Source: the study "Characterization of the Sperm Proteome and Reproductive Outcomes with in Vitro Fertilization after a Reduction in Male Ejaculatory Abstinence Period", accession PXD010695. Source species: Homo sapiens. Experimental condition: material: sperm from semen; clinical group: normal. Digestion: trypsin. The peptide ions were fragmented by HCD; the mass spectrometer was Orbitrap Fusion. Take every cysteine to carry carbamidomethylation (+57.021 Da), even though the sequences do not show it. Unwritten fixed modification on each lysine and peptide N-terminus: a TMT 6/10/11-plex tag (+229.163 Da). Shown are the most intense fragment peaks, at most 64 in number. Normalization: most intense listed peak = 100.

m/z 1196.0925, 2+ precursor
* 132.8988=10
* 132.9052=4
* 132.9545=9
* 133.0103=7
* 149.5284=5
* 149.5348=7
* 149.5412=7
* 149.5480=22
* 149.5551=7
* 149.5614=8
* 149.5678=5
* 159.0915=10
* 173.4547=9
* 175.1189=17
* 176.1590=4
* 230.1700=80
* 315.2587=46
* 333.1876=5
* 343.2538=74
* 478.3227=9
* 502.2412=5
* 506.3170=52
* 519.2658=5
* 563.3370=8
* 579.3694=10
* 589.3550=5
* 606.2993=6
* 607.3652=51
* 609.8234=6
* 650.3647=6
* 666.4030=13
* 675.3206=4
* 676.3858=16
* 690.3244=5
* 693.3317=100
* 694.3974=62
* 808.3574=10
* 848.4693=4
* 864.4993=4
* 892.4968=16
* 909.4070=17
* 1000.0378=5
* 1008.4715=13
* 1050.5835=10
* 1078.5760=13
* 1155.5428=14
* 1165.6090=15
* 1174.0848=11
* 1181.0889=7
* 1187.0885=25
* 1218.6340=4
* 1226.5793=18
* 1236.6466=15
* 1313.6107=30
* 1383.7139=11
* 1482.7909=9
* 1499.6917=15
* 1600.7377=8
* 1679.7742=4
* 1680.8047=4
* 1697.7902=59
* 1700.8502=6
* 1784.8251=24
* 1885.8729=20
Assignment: IYTSPTWSAFVTDSSWSAR (prob. 0.99)
Elemental formula: C107[13C]4H160N25[15N]O33; Mass error: -1.7 ppm; Bond coverage: 17 of 18; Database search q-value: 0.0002; Measured neutral mass: 2390.170 Da; Stretches of unproven order: S17-A18
Assignments: 159.0915: immonium W; 175.1189: y1; 230.1700: tag ion; 315.2587: a1; 333.1876: y3; 343.2538: b1; 478.3227: a2; 502.2412: y4-NH3; 506.3170: b2; 519.2658: y4; 579.3694: a3; 589.3550: b3-H2O; 606.2993: y5; 607.3652: b3; 666.4030: a4; 675.3206: y6-H2O; 676.3858: b4-H2O; 690.3244: PTWSAF internal; 693.3317: y6; 694.3974: b4; 808.3574: y7; 864.4993: a6; 892.4968: b6; 909.4070: y8; 1008.4715: y9; 1050.5835: a7; 1078.5760: b7; 1155.5428: y10; 1165.6090: b8; 1187.0885: precursor-H2O(2+); 1218.6340: b9-H2O; 1226.5793: y11; 1236.6466: b9; 1313.6107: y12; 1383.7139: b10; 1482.7909: b11; 1499.6917: y13; 1600.7377: y14; 1679.7742: y15-H2O; 1697.7902: y15; 1784.8251: y16; 1885.8729: y17